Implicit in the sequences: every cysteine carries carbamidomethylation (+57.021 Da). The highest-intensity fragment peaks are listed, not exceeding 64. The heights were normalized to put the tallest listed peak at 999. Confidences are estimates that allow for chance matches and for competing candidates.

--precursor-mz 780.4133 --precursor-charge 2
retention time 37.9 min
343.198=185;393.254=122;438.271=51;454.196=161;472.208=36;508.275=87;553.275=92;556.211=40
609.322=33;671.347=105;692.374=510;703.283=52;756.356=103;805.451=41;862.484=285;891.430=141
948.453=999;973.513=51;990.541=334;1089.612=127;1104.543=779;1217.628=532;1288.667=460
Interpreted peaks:
393.254,y3 +FVK
508.275,y4 +D
671.347,y5 +Y
891.430,y7 +GY
948.453,y8 +G
1104.543,y9 +K[Formyl]
1217.628,y10 +L
609.322,y10²⁺
1288.667,y11 +A
343.198,b4
692.374,y12-H2O²⁺
438.271,b5-H2O
Proposed peptide: GTLALK[Formyl]GGYYDFVK (fairly high)
Formula: C74H110N16O21; Cleavages seen: 8 of 13; Residues whose order the peaks leave open: G1-L3, G8-Y9, F12-K14

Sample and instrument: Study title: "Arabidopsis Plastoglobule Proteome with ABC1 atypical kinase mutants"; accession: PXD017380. Organism: Arabidopsis thaliana. Sample details: strain: Col-0; time: 2.5 weeks growth; medium: soil, 16 hour photoperiod. Proteolysis was carried out with trypsin. The mass spectrometer used for acquisition was Q Exactive.